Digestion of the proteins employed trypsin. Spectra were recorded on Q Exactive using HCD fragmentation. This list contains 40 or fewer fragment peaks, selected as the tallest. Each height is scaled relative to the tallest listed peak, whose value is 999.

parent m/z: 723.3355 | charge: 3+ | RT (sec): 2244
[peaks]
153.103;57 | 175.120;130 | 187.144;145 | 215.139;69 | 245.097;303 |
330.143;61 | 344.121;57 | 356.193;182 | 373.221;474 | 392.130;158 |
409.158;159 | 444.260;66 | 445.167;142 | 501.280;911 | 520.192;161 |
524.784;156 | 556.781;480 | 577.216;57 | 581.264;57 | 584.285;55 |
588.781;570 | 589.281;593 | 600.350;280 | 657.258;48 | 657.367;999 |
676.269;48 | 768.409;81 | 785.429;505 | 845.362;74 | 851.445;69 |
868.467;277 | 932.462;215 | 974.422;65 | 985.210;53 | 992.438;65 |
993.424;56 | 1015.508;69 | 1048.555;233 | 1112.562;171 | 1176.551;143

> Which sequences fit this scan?
ITGGNDTEGFPM(ox)M(ox)QGVGAPTR (confidence 0.99)

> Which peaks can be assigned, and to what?
175.12 -> y1; 187.14 -> a2; 215.14 -> b2; 245.10 -> int PM(ox); 330.14 -> int TGGN; 344.12 -> int GGND; 356.19 -> y3-NH3; 373.22 -> y3; 392.13 -> int PM(ox)M(ox); 444.26 -> y4; 501.28 -> y5; 520.19 -> int PM(ox)M(ox)Q; 556.78 -> y11-CH4SO²⁺; 577.22 -> int PM(ox)M(ox)QG; 588.78 -> y11²⁺; 589.28 -> y11²⁺ isotope; 600.35 -> y6; 657.37 -> y7; 768.41 -> y8-NH3; 785.43 -> y8; 845.36 -> b9; 868.47 -> y9-CH4SO; 932.46 -> y9; 974.42 -> b10-H2O; 992.44 -> b10; 1015.51 -> y10-CH4SO; 1112.56 -> y11-CH4SO; 1176.55 -> y11

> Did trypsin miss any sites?
No site was missed.